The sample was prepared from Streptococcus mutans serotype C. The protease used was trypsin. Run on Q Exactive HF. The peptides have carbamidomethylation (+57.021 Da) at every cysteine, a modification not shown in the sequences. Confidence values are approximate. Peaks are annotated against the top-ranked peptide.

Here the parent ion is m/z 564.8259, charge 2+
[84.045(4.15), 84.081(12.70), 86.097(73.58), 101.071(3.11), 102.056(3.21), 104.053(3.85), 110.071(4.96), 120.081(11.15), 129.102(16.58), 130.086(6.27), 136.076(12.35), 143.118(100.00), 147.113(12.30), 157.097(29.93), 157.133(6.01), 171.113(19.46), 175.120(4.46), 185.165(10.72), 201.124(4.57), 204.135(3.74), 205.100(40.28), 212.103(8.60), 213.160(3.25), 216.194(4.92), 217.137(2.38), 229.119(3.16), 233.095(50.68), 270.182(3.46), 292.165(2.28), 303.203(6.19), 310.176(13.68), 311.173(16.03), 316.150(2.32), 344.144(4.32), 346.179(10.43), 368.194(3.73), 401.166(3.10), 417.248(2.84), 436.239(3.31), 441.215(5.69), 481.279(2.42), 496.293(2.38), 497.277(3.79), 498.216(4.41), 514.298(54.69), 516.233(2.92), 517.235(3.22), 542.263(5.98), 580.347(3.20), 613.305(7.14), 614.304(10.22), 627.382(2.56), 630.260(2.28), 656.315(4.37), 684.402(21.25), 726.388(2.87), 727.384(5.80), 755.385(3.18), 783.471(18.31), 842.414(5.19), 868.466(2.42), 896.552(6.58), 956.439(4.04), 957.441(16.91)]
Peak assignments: y1 (147.11); y2 (204.14); y3 (303.20); y4 (417.25); y5 (514.30); y6 (627.38); y7 (684.40); y8 (783.47); y9 (896.55); b2 (233.10); b3 (346.18); y1-H2O (129.10); y1-NH3 (130.09); y5-NH3 (497.28); a2 (205.10); internal VG (157.10); internal IV-CO (185.17); internal PN (212.10); internal IV (213.16); internal IVG (270.18); internal PNV (311.17); internal PNVG (368.19); Imm-K-NH3 (84.08); Imm-L/I (86.10); Imm-M (104.05)
First choice: TMIVGIPNVGK 99%
Mods: none | Explained intensity: 58% | Cleavages seen: 9 of 10 | Source protein: Ribosome biogenesis GTPase A (ylqF, A0AAX1K581) | Location: 124-134 | Observed mass: 1127.637 Da
Probably co-isolated: GIDDIATMYK, 2+, precursor 563.78. Ions: b2 (171.11); y2 (310.18); b4 (401.17); y3 (441.22); y4 (542.26); y5 (613.31); y6 (726.39); y8 (956.44)